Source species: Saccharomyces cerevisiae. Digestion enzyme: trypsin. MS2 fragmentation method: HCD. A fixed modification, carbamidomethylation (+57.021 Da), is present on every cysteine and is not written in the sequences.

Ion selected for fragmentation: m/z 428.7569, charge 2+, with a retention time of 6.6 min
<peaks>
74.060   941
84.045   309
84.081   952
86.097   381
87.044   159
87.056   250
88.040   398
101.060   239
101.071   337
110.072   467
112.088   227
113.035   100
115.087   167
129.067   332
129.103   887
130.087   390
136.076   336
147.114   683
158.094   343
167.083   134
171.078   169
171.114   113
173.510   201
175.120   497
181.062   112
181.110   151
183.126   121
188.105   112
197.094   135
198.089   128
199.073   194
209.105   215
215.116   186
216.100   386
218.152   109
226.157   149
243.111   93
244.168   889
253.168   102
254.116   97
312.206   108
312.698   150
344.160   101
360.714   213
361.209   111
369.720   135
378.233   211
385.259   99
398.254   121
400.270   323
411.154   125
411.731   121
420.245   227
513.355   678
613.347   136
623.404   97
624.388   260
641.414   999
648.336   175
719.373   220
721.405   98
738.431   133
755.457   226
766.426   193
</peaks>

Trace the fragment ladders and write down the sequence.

The precursor appears at m/z 428.7569 with charge 2+; its neutral mass is 855.499 Da.

The y series goes from the C-terminus, and its starting value is water plus a proton (19.018):
y1 147.114: +128.096 = K
y2 244.168: +97.054 = P
y4 513.355: +269.187 = maybe L/I + R; order not shown
y5 641.414: +128.059 = Q
y6 755.457: +114.043 = N
Remainder from the last y ion to MH+: 101.05 = T

b-ion series, N-terminus onward, starting at 1.007 (a proton):
b2 216.100: +215.093 = maybe N + T, or Q + S; order not shown
b3 344.160: +128.060 = Q
b5 613.347: +269.187 = maybe L/I + R; order not shown
MH+ - H2O - last b ion: 225.15 = maybe K + P; order not shown

Result: TNQ[269.187]PK, incomplete where a mass is shown.

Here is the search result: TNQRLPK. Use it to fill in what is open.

- RL: calculated 269.185, observed 269.187
Peptide mass: 855.493 Da (calculated).

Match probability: 90%
Other candidates: TNQLRPK (10%)
Annotation under the best match:
- a1+, 74.06
- imm Q-NH3, 84.05
- imm K-NH3, 84.08
- imm L/I, 86.10
- imm N, 87.06
- imm Q, 101.07
- imm R-NH3, 112.09
- y1-H2O+, 129.10
- y1-NH3+, 130.09
- y1+, 147.11
- a2+, 188.11
- b2-H2O+, 198.09
- b2-NH3+, 199.07
- internal NQ-CO, 215.12
- b2+, 216.10
- y2-H2O+, 226.16
- internal NQ, 243.11
- y2+, 244.17
- y5-NH3++, 312.70
- b3+, 344.16
- y6-NH3++, 369.72
- y6++, 378.23
- internal QRL, 398.25
- precursor-NH3++, 420.25
- y4+, 513.36
- b5+, 613.35
- y5-NH3+, 624.39
- y5+, 641.41
- y6-NH3+, 738.43
- y6+, 755.46